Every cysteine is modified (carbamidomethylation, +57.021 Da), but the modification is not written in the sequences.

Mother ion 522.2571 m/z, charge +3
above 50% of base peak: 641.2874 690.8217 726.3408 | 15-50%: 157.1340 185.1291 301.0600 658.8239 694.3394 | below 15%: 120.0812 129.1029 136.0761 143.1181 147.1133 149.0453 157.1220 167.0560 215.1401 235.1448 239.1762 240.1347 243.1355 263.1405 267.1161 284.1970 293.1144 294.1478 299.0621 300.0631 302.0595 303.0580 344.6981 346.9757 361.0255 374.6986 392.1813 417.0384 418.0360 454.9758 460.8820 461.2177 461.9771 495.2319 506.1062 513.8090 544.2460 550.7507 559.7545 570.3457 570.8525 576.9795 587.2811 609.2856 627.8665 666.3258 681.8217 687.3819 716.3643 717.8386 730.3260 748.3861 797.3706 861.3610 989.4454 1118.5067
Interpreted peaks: [(147.1133, "y1"), (294.1478, "y2"), (544.2460, "y4"), (730.3260, "y5"), (861.3610, "y6"), (495.2319, "y7 2+"), (1118.5067, "y8"), (559.7545, "y8 2+"), (641.2874, "y9 2+"), (690.8217, "y10 2+"), (460.8820, "y10 3+"), (726.3408, "y11 2+"), (185.1291, "b2"), (284.1970, "b3"), (129.1029, "y1-H2O"), (666.3258, "y5-CH4SO"), (797.3706, "y6-CH4SO"), (550.7507, "y8-H2O 2+"), (609.2856, "y9-CH4SO 2+"), (658.8239, "y10-CH4SO 2+"), (681.8217, "y10-H2O 2+"), (694.3394, "y11-CH4SO 2+"), (687.3819, "b6-NH3"), (157.1340, "a2"), (235.1448, "int VY-CO"), (263.1405, "int VY"), (293.1144, "int YE"), (392.1813, "int VYE"), (136.0761, "imm(Y)"), (461.2177, "y10 3+ 13C")]
Peptide candidates:
1. IAVYEKMWSYM(ox)K, almost certain, 99%
Modified residues: oxidation on M11
Chemical formula: C73H109N15O19S2
Theoretical neutral mass: 1563.7466 Da
Error: +1.9 ppm
Protein match: Glutamate receptor 3 (GRIA3, P42263)
Position in protein: 696-707
Protein's organism: Homo sapiens
Residues the ladder does not order: S9-Y10

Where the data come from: The sample was taken from Homo sapiens. The digest was prepared with trypsin. Fragmentation by HCD.